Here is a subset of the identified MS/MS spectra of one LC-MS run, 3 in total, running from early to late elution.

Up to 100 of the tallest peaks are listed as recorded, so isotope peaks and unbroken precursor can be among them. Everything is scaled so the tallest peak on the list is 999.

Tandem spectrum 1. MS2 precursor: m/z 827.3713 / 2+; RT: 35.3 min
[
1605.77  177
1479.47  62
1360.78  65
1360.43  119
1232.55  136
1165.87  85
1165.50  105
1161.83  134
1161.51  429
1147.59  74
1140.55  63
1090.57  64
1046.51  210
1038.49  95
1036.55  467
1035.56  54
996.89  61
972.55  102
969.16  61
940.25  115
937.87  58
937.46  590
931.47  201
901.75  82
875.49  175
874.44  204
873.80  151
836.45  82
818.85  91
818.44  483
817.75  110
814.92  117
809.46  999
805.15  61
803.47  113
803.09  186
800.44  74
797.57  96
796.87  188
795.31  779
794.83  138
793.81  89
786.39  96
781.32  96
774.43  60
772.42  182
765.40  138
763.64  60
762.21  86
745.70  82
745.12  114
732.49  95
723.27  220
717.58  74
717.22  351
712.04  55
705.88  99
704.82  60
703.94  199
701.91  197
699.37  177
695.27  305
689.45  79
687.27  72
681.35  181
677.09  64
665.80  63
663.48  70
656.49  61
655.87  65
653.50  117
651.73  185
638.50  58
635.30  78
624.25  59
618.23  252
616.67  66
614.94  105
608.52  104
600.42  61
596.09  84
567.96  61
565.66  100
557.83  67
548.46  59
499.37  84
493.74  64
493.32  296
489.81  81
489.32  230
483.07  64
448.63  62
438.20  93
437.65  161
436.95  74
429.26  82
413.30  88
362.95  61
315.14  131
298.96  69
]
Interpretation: YTSHEVTIDDAQM[Oxidation]K
Reliability: secure
Order not shown by the fragments: Y1-T2, S3-H4, M13-K14
Annotation: 489.32 is b4; 493.32 is y4; 600.42 is b5-H2O; 618.23 is b5; 689.45 is a6; 695.27 is y12++; 699.37 is b6-H2O; 717.22 is b6; 723.27 is y6; 800.44 is b7-H2O; 836.45 is y7; 931.47 is b8; 937.46 is y8; 1036.55 is y9; 1046.51 is b9; 1147.59 is y10-H2O; 1161.51 is b10; 1165.50 is y10; 1232.55 is b11; 1360.78 is b12

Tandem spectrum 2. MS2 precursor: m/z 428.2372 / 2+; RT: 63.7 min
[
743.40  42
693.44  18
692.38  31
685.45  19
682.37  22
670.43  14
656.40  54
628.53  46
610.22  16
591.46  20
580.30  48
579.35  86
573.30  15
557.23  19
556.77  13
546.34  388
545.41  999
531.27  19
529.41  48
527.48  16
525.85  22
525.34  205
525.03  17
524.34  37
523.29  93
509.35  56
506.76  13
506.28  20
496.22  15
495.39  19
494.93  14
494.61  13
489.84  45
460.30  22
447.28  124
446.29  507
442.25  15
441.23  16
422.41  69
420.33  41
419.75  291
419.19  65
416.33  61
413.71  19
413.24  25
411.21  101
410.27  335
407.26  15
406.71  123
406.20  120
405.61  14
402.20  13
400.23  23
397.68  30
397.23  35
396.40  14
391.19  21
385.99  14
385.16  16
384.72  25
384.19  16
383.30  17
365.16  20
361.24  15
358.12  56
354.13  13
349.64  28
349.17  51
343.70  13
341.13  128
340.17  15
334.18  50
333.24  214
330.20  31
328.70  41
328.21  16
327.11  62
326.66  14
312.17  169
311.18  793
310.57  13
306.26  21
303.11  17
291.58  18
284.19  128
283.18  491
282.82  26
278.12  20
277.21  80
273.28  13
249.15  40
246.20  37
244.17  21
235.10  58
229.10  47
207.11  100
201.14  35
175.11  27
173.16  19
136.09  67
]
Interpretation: YFVLSAR
Reliability: secure
Order not shown by the fragments: none
Annotation: 175.11 is y1; 246.20 is y2; 283.18 is a2; 311.18 is b2; 333.24 is y3; 410.27 is b3; 411.21 is b3 isotope; 446.29 is y4; 447.28 is y4 isotope; 523.29 is b4; 524.34 is b4 isotope; 545.41 is y5; 546.34 is y5 isotope; 692.38 is y6; 693.44 is y6 isotope

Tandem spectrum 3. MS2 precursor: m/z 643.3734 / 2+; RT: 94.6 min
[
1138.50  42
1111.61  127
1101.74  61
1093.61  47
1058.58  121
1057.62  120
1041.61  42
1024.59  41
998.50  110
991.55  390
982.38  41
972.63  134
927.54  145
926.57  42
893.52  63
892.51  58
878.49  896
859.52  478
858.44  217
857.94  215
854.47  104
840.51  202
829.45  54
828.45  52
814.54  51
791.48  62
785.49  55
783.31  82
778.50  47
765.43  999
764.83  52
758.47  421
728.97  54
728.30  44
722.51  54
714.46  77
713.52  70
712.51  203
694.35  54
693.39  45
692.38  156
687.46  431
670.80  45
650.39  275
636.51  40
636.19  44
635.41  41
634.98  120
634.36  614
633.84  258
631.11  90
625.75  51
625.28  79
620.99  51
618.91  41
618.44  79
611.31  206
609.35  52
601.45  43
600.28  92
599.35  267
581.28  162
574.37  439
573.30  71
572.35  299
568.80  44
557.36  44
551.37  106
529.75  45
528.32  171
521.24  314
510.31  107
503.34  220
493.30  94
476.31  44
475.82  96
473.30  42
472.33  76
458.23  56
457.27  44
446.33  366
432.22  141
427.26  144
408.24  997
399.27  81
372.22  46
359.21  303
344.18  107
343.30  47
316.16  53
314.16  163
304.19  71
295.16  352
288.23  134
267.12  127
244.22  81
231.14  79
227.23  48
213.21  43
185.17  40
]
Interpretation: LAELTALQSALR
Reliability: secure
Order not shown by the fragments: L1-A2
Annotation: 185.17 is b2; 288.23 is y2; 314.16 is b3; 344.18 is y6++; 359.21 is y3; 399.27 is a4; 427.26 is b4; 446.33 is y4; 510.31 is b5-H2O; 528.32 is b5; 551.37 is y10++; 557.36 is y5-NH3; 574.37 is y5; 581.28 is b6-H2O; 599.35 is b6; 600.28 is b6 isotope; 634.36 is precursor-H2O++; 687.46 is y6; 694.35 is b7-H2O; 712.51 is b7; 713.52 is b7 isotope; 758.47 is y7; 840.51 is b8; 859.52 is y8; 927.54 is b9; 972.63 is y9; 998.50 is b10; 1093.61 is b11-H2O; 1101.74 is y10; 1111.61 is b11

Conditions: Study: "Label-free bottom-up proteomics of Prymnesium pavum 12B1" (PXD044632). Species of origin: Prymnesium parvum. Sample details: strain: 12B1; material: lyophilized cell pellet; extract: tryptic peptides (urea/SDS lysate). The proteins underwent trypsin digestion. The instrument in this experiment was Orbitrap Fusion; ions were fragmented by CID. Low-resolution MS/MS; allow 0.5 m/z on fragment masses.